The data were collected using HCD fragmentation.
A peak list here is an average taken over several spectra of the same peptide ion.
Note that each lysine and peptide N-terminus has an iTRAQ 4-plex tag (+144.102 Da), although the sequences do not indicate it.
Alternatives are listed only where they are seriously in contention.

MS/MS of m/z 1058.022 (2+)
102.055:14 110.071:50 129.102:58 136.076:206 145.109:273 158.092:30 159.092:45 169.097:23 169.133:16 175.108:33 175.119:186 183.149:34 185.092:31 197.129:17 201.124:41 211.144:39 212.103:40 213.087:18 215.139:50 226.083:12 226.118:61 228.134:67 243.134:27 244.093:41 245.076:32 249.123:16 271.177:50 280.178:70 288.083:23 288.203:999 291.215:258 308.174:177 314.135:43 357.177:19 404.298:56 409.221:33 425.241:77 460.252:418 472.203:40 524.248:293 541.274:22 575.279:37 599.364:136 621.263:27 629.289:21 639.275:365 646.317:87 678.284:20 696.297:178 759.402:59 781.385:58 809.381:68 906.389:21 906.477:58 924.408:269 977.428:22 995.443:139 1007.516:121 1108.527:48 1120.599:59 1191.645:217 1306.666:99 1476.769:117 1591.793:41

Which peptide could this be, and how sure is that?
YTDDGLDALTFIADGDLR, 99%

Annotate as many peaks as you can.
y1 +R 175.119
y2 +L 288.203
y4 +GD 460.252
y5 +D 575.279
y6 +A 646.317
y7 +I 759.402
y8 +F 906.477
y9 +T 1007.516
y10 +L 1120.599
y11 +A 1191.645
y12 +D 1306.666
y14 +GL 1476.769
y15 +D 1591.793
b1 +Y 308.174
b2 +T 409.221
b3 +D 524.248
b4 +D 639.275
b5 +G 696.297
b6 +L 809.381
b7 +D 924.408
b8 +A 995.443
b9 +L 1108.527
y1-NH3 158.092
y2-NH3 271.177
y6-NH3 629.289
b4-H2O 621.263
b5-H2O 678.284
b7-H2O 906.389
b8-H2O 977.428
a1 280.178
a6 781.385
int LT-H2O 197.129
int LT 215.139
int ADG 244.093
int TF 249.123
int DDG 288.083
int GLDA 357.177
immonium Y 136.076
tag ion 145.109

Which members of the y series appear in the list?
y1, y2, y4, y5, y6, y7, y8, y9, y10, y11, y12, y14 and y15.

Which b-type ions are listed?
b1, b2, b3, b4, b5, b6, b7, b8 and b9.

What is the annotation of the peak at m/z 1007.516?
The ion at m/z 1007.516 is y9, corresponding to the last 9 residues (TFIADGDLR), charge 1+.